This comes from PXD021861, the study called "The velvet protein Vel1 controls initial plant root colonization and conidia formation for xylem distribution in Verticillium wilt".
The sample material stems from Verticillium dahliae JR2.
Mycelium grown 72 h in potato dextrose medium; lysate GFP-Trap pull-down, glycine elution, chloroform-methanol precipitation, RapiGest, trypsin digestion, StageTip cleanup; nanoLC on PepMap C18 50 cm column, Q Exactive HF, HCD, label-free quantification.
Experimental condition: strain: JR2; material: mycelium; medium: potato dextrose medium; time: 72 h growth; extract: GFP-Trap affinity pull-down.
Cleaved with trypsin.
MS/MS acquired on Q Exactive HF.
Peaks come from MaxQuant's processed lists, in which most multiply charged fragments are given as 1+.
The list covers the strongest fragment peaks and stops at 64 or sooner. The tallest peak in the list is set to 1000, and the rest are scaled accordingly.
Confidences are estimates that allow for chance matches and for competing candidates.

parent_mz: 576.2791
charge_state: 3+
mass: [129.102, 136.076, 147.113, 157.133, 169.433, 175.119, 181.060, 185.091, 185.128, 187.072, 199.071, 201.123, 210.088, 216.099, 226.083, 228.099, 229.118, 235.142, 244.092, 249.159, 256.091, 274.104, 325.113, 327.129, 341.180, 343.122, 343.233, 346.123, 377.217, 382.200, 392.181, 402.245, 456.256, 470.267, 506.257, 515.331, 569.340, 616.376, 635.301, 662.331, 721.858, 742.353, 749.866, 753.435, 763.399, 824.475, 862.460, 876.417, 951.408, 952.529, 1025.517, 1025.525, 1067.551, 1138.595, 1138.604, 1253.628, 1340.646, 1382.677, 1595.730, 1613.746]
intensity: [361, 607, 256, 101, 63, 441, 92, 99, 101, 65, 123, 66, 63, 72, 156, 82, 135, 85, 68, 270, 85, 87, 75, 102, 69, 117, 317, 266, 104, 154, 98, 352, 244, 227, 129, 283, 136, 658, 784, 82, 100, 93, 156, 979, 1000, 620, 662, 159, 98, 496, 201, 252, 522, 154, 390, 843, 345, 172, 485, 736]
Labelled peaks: y1 +R = 175.12, y3 +TT = 377.22, y4 +E = 506.26, y5 +E = 635.30, y6 +K = 763.40, y6++ = 382.20, y7 +V = 862.46, y8 +Y = 1025.53, y9 +L = 1138.60, y10 +D = 1253.63, y11 +E = 1382.68, b2 +EN = 244.09, b2-H2O = 226.08, b3-H2O = 327.13, a2 = 216.10, internal-TED = 346.12, internal-DLY = 392.18, immonium Y = 136.08
Rank 1: ENTEDLYVKEETTR (probable)
Mods: none
Formula: C72H115N19O30
Bond coverage: 11 of 13
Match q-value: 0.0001
Protein match: homoisocitrate dehydrogenase (BJF96_g1131, A0A2J8D203)
Location: 125-138
Organism: Verticillium dahliae